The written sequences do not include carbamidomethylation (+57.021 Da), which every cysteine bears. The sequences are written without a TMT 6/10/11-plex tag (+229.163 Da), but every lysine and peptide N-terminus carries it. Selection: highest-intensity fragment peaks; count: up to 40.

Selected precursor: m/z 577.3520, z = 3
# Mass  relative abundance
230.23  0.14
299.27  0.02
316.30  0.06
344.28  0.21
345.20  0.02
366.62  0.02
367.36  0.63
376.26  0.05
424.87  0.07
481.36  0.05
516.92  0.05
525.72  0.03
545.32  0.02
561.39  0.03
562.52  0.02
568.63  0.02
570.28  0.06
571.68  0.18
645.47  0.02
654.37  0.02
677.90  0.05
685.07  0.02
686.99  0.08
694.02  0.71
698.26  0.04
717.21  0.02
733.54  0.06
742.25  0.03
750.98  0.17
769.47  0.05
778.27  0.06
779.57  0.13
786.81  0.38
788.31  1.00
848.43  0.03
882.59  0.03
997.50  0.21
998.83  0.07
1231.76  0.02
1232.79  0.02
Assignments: 376.26 is y1; 733.54 is y2; 367.36 is y2++; 848.43 is y3; 481.36 is y4++; 516.92 is y5++; 645.47 is y7++; 694.02 is y8++; 344.28 is b1; 570.28 is b3; 698.26 is b4; 769.47 is b5; 882.59 is b6; 997.50 is b7; 677.90 is b8++; 685.07 is y8-H2O++; 316.30 is a1; 571.68 is precursor-H2O+++
ID: NPEQAIDKK (0.99)
Mods: only the fixed ones | Molecular formula: C68[13C]12H135N16[15N]3O22 | Calculated monoisotopic mass: 1729.0343 Da | Mass error: -0.1 ppm | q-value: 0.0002 | Residues the ladder does not order: none

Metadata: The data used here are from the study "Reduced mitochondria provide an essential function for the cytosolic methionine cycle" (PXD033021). Sample from Paratrimastix pyriformis. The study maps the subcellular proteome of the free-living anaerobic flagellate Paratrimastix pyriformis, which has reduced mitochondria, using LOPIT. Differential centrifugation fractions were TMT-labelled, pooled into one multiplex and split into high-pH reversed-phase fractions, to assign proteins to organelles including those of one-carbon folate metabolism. Experimental condition: material: cells; tmt channels: differential centrifugation subcellular fractions (LOPIT). The proteins were cleaved with trypsin. The instrument in this experiment was Orbitrap Fusion; ions were fragmented by CID. Expect fragment mass errors of up to 0.5 m/z.